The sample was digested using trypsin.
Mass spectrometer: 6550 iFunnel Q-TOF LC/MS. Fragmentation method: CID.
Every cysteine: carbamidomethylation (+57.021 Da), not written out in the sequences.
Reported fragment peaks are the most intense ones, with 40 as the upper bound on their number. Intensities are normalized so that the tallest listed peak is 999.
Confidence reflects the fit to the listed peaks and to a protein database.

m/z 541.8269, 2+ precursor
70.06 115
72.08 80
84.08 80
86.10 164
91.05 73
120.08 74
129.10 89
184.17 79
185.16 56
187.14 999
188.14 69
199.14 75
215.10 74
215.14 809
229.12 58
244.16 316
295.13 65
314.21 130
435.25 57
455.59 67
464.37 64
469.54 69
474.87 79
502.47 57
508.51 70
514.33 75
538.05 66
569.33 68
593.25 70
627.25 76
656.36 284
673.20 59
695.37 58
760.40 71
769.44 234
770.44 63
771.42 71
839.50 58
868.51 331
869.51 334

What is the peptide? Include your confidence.
TIVLSPEVPK [99%]

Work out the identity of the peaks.
244.16 y2, 569.33 y5, 656.36 y6, 769.44 y7, 868.51 y8, 215.14 b2, 314.21 b3, 514.33 b5, 839.50 b8, 129.10 y1-H2O, 187.14 a2, 229.12 int EV, 70.06 imm(P), 72.08 imm(V), 84.08 imm(K-NH3), 86.10 imm(L/I), 869.51 y8 M+1

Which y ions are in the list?
y2, y5, y6, y7 and y8.

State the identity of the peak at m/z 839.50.
mz=839.50; ion=b8; description=the first 8 residues (TIVLSPEV), charge 1+